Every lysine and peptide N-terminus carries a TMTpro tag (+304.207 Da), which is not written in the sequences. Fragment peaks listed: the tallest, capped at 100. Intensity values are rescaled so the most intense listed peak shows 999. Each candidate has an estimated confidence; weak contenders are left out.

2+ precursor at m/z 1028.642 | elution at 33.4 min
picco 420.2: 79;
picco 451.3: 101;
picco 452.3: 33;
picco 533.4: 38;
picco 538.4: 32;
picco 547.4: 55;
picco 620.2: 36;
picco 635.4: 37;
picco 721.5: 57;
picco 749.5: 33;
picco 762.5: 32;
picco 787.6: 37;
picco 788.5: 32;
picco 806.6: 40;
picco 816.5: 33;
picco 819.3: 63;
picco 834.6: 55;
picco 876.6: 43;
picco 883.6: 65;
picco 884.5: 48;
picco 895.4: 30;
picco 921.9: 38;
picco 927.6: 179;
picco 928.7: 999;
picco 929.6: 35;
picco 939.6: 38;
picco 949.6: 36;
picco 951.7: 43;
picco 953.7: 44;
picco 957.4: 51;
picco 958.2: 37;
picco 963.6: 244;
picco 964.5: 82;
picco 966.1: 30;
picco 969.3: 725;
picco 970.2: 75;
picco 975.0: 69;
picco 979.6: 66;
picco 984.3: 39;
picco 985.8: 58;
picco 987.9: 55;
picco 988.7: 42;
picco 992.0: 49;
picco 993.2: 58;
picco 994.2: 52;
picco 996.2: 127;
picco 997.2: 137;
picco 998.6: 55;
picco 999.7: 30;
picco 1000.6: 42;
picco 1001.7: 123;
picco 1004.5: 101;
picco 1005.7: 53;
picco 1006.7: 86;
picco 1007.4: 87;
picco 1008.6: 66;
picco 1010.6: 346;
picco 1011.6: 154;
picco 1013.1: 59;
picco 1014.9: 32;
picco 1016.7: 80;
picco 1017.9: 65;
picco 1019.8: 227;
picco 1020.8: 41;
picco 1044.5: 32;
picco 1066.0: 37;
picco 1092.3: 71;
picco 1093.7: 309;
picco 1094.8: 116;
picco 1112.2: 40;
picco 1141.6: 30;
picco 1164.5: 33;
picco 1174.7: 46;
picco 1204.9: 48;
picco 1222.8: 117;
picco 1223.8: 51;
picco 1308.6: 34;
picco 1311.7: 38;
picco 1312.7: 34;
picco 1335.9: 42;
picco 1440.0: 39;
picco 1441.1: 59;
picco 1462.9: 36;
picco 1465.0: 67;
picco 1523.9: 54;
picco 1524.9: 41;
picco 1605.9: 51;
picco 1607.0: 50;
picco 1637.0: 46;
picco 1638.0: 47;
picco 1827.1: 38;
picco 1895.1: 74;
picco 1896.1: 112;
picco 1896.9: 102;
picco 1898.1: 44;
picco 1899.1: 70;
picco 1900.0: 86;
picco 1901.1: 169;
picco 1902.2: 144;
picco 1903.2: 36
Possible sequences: {"DLSTIEPLKK": 0.50, "DISTLEPLKK": 0.50}
Peaks accounted for for the leading candidate:
1093.7 → y4
963.6 → b6
1019.8 → prec-18^2
1222.8 → y5
1094.8 → y4 13C
451.3 → y1
964.5 → b6 13C
420.2 → b1
883.6 → y2
721.5 → b4
834.6 → b5
1523.9 → y8
1605.9 → b9
1223.8 → y5 13C
1607.0 → b9 13C
1204.9 → y5-18
1638.0 → y9 13C
1637.0 → y9
1335.9 → y6
1524.9 → y8 13C
533.4 → b2
816.5 → b5-18
452.3 → y1 13C
762.5 → y8^2

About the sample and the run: The sample under study is from Homo sapiens. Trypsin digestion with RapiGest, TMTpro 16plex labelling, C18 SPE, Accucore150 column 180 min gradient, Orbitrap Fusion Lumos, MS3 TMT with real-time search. Recorded for this sample: strain: HEK293T; material: cultured cells; extract: AHA-labelled newly synthesized proteins, streptavidin enrichment. The peptides come from proteins digested with trypsin. The measurements used Orbitrap Fusion Lumos as the mass spectrometer and CID for fragmentation. Fragment masses are of low resolution, good to about 0.5 m/z.